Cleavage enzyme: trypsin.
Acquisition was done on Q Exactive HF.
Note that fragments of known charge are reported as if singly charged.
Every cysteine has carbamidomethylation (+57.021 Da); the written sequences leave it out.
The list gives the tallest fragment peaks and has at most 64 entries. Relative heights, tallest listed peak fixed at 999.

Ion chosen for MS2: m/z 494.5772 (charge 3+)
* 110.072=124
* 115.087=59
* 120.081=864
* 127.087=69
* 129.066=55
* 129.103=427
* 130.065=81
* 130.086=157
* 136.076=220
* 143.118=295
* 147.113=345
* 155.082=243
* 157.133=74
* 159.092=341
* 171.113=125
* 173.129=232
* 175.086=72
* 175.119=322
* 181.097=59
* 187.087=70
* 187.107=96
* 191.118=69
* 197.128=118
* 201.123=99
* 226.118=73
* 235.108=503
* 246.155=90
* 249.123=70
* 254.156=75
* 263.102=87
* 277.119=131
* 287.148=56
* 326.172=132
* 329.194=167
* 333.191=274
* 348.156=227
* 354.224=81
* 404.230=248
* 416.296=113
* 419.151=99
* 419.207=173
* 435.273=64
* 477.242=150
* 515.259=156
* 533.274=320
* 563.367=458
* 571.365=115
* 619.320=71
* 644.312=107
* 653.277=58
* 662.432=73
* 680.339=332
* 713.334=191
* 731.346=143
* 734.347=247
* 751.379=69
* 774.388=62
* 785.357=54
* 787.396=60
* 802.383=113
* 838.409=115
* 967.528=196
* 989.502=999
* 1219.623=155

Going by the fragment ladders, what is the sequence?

The 3+ precursor at m/z 494.5772 corresponds to a neutral mass of 1480.710 Da.

Reading the y ions from the C-terminus, with water plus a proton (19.018) as the start:
y1 147.113: +128.095 = K
y2 333.191: +186.078 = W
y3 404.230: +71.039 = A
y4 533.274: +129.044 = E
y5 680.339: +147.065 = F
y6 751.379: +71.040 = A
y7 838.409: +87.030 = S
y? 1219.623: +381.214 = residues left unassigned
Gap between the last y ion and the whole peptide (MH+): 262.09 = perhaps D + F, or M + M (order unknown)

b ions: N-terminus first, starting mass one proton (1.007):
b2 263.102: +262.095 = perhaps D + F, or M + M (order unknown)
b3 419.207: +156.105 = R
b5 644.312: +225.105 = perhaps P + Q (order unknown)
b6 731.346: +87.034 = S
b7 802.383: +71.037 = A

What the steps support is [gap 262.095]R[gap 225.105]SAFEAWK; they leave the rest open.

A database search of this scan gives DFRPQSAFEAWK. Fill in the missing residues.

DF accounts for the 262.095 gap (calc. 262.095).
PQ accounts for the 225.105 gap (calc. 225.111).
Whole peptide: calculated 1480.710 Da, measured 1480.710.

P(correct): 0.99
Ions assigned: 120.081 -> imm(F) | 129.103 -> y1-H2O | 130.086 -> y1-NH3 | 147.113 -> y1 | 159.092 -> imm(W) | 226.118 -> PQ internal | 235.108 -> a2 | 249.123 -> FE-CO internal | 263.102 -> b2 | 277.119 -> FE internal | 333.191 -> y2 | 348.156 -> AFE internal | 404.230 -> y3 | 419.207 -> b3 | 515.259 -> y4-H2O | 533.274 -> y4 | 644.312 -> b5 | 680.339 -> y5 | 713.334 -> b6-H2O | 731.346 -> b6 | 734.347 -> y6-NH3 | 751.379 -> y6 | 774.388 -> a7 | 785.357 -> b7-NH3 | 802.383 -> b7 | 838.409 -> y7 | 1219.623 -> y10